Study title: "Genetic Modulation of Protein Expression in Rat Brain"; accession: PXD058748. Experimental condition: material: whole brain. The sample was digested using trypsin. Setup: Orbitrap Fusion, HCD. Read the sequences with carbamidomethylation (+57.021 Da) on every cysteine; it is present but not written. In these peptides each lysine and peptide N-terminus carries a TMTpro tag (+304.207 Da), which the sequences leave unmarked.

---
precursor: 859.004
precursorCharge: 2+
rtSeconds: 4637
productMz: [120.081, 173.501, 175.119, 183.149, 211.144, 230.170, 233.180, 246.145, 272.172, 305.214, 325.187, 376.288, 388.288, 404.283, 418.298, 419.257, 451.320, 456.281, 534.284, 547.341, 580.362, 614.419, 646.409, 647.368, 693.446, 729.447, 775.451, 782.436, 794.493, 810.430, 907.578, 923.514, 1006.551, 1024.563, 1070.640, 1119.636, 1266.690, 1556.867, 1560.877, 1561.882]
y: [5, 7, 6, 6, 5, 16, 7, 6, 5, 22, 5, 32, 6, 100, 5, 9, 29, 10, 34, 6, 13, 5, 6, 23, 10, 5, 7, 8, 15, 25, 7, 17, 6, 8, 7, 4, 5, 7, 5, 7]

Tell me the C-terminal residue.
It is lysine (K).

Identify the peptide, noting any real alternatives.
NDLYLTLEK
Conf.: 0.99

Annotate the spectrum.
[(534.28, "b2"), (451.32, "y1"), (810.43, "b4"), (647.37, "b3"), (305.21, "whole tag"), (923.51, "b5"), (794.49, "y4"), (580.36, "y2"), (693.45, "y3"), (419.26, "b1"), (1024.56, "b6"), (782.44, "a4"), (1070.64, "y6"), (907.58, "y5"), (1006.55, "b6-H2O"), (1266.69, "b8"), (1119.64, "b7-H2O")]

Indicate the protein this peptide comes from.
Dedicator of cyto-kinesis 3 (Dock3, F1M4N6), residues 422 to 430; it is shared, with other genes numbering 1.

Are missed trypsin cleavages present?
Zero missed sites.

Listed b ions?
b1, b2, b3, b4, b5, b6 and b8.

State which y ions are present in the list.
y1, y2, y3, y4, y5 and y6.